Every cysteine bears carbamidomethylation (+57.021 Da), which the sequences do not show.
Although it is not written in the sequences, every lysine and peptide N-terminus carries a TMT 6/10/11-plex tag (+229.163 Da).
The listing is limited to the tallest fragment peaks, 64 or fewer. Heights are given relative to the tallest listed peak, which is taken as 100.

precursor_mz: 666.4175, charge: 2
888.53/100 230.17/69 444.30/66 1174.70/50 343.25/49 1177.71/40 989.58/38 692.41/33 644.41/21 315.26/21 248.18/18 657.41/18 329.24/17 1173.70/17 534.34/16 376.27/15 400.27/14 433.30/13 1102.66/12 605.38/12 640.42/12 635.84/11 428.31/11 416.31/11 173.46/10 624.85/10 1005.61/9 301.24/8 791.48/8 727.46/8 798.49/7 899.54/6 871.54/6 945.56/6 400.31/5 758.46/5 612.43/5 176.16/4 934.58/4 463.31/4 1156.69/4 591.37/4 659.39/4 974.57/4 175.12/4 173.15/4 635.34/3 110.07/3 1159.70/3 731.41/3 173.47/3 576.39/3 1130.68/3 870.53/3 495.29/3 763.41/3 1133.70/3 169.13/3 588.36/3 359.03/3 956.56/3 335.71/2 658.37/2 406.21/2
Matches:
* LTPVSATGK - 99%
PTMs: only the fixed ones
Elemental formula: C54[13C]8H108N12[15N]2O17
Theoretical neutral mass: 1330.8226 Da
Backbone bonds with an ion: 8 of 8
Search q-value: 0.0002
Protein match: THUMP domain-containing protein (CTHT_0048500, G0SB11)
Observed mass: 1330.820 Da
Order not fixed by the main ion series: none
Labelled peaks:
888.53/100[y7] 230.17/69[intact tag] 444.30/66[b2] 1174.70/50[unassigned] 343.25/49[b1] 1177.71/40[unassigned] 989.58/38[y8] 692.41/33[y5] 644.41/21[unassigned] 315.26/21[a1] 248.18/18[unassigned] 657.41/18[parent-H2O(2+)] 329.24/17[unassigned] 1173.70/17[unassigned] 534.34/16[y3] 376.27/15[y1] 400.27/14[unassigned] 433.30/13[y2] 1102.66/12[unassigned] 605.38/12[y4] 640.42/12[b4] 635.84/11[unassigned] 428.31/11[unassigned] 416.31/11[a2] 173.46/10[unassigned] 624.85/10[unassigned] 1005.61/9[unassigned] 301.24/8[unassigned] 791.48/8[y6] 727.46/8[b5] 798.49/7[b6] 899.54/6[b7] 871.54/6[unassigned] 945.56/6[unassigned] 400.31/5[unassigned] 758.46/5[unassigned] 612.43/5[a4] 176.16/4[unassigned] 934.58/4[unassigned] 463.31/4[unassigned] 1156.69/4[unassigned] 591.37/4[unassigned] 659.39/4[unassigned] 974.57/4[unassigned] 175.12/4[unassigned] 173.15/4[unassigned] 635.34/3[unassigned] 110.07/3[unassigned] 1159.70/3[unassigned] 731.41/3[unassigned] 173.47/3[unassigned] 576.39/3[unassigned] 1130.68/3[unassigned] 870.53/3[y7-H2O] 495.29/3[y8(2+)] 763.41/3[unassigned] 1133.70/3[unassigned] 169.13/3[unassigned] 588.36/3[y4-NH3] 359.03/3[unassigned] 956.56/3[b8] 335.71/2[unassigned] 658.37/2[unassigned] 406.21/2[unassigned]

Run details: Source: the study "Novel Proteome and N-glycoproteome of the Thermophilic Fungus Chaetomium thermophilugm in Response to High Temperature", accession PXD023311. Derived from Thermochaetoides thermophila. Experimental condition: strain: CGMCC 3.17990; material: mycelium; medium: CCM medium; time: 3 days growth; temperature: 30, 50 and 55 °C mixed in one TMT set; fraction: 3. The protease used was trypsin. Acquisition: HCD on Q Exactive Plus.